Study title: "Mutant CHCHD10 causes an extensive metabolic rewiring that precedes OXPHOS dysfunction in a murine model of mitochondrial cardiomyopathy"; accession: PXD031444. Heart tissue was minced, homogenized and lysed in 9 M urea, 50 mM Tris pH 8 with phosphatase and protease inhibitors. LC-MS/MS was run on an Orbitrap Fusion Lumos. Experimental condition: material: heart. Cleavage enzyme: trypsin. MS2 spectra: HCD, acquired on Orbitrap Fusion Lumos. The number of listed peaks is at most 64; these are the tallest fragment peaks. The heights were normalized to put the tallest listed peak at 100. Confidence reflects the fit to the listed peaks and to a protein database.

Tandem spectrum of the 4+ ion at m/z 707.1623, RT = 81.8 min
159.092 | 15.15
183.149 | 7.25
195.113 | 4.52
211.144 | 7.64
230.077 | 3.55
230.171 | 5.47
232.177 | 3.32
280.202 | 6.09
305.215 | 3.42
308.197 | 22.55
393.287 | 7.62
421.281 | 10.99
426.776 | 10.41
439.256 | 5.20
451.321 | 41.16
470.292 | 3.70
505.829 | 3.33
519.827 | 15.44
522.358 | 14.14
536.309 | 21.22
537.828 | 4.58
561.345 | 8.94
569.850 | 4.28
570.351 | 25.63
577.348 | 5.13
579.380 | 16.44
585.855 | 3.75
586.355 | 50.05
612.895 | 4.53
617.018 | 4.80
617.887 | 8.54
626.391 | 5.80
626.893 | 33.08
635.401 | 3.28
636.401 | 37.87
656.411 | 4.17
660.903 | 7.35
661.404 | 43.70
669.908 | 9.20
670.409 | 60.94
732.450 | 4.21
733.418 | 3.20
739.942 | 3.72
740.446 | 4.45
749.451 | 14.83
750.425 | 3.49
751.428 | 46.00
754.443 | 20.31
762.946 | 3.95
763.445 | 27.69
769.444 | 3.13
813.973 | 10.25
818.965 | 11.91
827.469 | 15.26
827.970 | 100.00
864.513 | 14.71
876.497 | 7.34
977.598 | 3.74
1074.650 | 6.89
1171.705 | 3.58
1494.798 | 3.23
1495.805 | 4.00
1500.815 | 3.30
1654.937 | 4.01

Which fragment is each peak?
y1 +K[+304.2071] (451.321) | y2 +A (522.358) | y3 +G (579.380) | y4 +G (636.401) | y5 +D (751.428) | y6 +I (864.513) | y7 +L (977.598) | y8 +P (1074.650) | y8(2+) (537.828) | y9 +P (1171.705) | y9(2+) (586.355) | b2(2+) +[+304.2071]-K[+304.2071]D (426.776) | b3(2+) +S (470.292) | b4(2+) +V (519.827) | b5(2+) +T (570.351) | b6(2+) +L (626.893) | b7(2+) +S (670.409) | b8(2+) +W (763.445) | b9 +E (1654.937) | b9(2+) (827.970) | b10(2+) +P (876.497) | y5-H2O (733.418) | y9-H2O(2+) (577.348) | b5-H2O(2+) (561.345) | b6-H2O(2+) (617.887) | b7-H2O(2+) (661.404) | b8-H2O(2+) (754.443) | b9-H2O(2+) (818.965) | int(PL-CO) (183.149) | int(PP) (195.113) | int(PL) (211.144) | int(DGG) (230.077) | int(PPL) (308.197) | int(PPLI) (421.281) | int(PLID) (439.256) | int(PPLID) (536.309) | immonium W (159.092) | tag ion (305.215)

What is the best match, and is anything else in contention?
- [+304.2071]-K[+304.2071]DSVTLSWEPPLIDGGAK[+304.2071] (confident, 99%)

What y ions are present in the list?
y1, y2, y3, y4, y5, y6, y7, y8 and y9.

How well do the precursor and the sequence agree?
With a calculated m/z of 707.1612, the error comes to +1.6 ppm.